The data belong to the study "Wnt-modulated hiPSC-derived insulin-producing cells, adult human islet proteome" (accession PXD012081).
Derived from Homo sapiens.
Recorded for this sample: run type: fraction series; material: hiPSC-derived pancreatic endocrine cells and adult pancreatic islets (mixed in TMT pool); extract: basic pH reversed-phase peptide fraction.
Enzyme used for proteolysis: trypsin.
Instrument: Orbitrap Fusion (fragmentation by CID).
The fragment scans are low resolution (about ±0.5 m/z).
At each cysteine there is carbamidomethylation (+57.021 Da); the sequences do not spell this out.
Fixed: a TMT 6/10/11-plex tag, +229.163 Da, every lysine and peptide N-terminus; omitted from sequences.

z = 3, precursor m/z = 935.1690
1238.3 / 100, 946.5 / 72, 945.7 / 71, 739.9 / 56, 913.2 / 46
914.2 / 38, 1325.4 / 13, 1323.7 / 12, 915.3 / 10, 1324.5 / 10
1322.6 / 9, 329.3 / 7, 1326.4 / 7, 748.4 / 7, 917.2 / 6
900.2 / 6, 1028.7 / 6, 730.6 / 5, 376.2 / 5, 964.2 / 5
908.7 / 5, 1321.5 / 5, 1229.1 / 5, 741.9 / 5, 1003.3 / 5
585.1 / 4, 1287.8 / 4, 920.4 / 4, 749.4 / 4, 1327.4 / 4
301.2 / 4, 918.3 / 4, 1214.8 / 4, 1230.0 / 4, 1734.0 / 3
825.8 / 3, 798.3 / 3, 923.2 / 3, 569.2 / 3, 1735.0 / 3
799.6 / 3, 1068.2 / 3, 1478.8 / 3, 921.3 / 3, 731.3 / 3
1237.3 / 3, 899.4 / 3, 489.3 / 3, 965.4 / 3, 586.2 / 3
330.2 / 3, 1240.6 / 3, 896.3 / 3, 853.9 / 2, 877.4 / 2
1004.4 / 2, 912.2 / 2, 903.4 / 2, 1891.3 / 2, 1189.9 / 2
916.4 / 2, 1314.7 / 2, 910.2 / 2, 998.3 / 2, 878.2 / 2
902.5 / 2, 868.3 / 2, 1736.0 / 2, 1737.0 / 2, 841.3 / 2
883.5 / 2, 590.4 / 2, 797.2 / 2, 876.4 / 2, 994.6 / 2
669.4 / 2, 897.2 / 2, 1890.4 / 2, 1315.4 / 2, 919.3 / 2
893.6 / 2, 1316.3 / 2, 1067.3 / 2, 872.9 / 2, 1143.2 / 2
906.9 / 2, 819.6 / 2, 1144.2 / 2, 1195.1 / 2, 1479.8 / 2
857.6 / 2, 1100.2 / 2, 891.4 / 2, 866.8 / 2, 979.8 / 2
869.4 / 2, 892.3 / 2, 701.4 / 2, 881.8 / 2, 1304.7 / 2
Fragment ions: none made
Putative peptide: unassigned
Measured neutral mass: 2802.485 Da